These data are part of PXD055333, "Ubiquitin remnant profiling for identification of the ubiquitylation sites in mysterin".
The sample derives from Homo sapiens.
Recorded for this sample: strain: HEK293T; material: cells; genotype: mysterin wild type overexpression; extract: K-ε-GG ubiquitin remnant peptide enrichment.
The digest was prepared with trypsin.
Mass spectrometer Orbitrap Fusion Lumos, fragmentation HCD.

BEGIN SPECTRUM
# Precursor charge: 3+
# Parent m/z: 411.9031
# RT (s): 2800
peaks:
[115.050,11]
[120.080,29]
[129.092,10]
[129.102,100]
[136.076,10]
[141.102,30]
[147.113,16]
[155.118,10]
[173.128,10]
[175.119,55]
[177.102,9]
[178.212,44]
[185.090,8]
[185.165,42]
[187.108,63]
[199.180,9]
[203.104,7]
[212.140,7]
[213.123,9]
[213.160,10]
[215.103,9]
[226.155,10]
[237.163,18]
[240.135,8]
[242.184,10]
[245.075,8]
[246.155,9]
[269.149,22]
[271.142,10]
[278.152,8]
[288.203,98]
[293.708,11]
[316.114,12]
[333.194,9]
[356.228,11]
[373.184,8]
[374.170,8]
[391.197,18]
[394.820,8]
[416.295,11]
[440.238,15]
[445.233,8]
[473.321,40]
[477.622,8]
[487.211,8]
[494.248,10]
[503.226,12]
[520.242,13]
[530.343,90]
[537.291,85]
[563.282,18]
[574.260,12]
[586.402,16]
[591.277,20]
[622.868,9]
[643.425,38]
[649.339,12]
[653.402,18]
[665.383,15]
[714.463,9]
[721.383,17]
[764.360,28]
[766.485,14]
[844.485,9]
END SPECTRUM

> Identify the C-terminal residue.
It is arginine (R).

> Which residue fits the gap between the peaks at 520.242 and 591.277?
The observed gap, 71.035, agrees with the residue mass of alanine (A), 71.037.

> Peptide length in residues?
Peptide length = 9 residues.

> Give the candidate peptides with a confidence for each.
#1 KFDEALK[GG]LR, secure

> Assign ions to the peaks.
175.119 y1 | 288.203 y2 | 530.343 y3 | 643.425 y4 | 714.463 y5 | 391.197 b3 | 520.242 b4 | 591.277 b5 | 373.184 b3-18 | 374.170 b3-17 | 563.282 a5 | 316.114 int(DEA) | 120.080 immonium F

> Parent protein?
ATP-dependent 6-phosphofructokinase, muscle type (PFKM, P08237), residues 366 to 374.

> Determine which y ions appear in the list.
y1, y2, y3, y4 and y5.

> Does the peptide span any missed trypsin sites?
1 skipped, after K1.